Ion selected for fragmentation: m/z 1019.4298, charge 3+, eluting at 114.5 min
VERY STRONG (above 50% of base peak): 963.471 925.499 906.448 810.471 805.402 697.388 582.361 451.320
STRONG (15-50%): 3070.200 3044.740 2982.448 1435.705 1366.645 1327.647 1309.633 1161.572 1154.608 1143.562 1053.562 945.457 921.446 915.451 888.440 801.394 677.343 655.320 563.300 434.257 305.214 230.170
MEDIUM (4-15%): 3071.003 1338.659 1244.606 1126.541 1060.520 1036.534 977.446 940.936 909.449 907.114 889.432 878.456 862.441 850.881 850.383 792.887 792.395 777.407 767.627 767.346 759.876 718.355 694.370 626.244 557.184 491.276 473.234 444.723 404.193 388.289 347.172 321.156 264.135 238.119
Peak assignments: y1 +K(tmtpro) = 451.320; y2 +M = 582.361; y3 +D = 697.388; y4 +L = 810.471; y5 +D = 925.499; y6 +Q = 1053.562; y7 +T = 1154.608; y10^2 +PS(ph)D = 767.346; b1 +(tmtpro)-E = 434.257; b2 +E = 563.300; b3 +N = 677.343; b4 +Q = 805.402; b5 +T = 906.448; b6 +G = 963.471; b7 +P = 1060.520; b8 +T = 1161.572; y6-NH3 = 1036.534; y9-H3PO4 = 1338.659; y10-H3PO4 = 1435.705; y10-H3PO4^2 = 718.355; b5-H2O = 888.440; b6-H2O = 945.457; b8-H2O = 1143.562; b9-H3PO4 = 1244.606; a4 = 777.407; a5 = 878.456; intact tag = 305.214
Candidates, best first:
  (tmtpro)-EENQTGPTT(ph)T(ph)PS(ph)DTQDLDMK(tmtpro)	75%
  (tmtpro)-EENQTGPT(ph)TT(ph)PS(ph)DTQDLDMK(tmtpro)	20%
Measured neutral mass: 3055.268 Da

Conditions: The analysed material came from Mus musculus. Proteins were proteolysed with trypsin. Acquisition details: instrument Orbitrap Fusion, fragmentation HCD.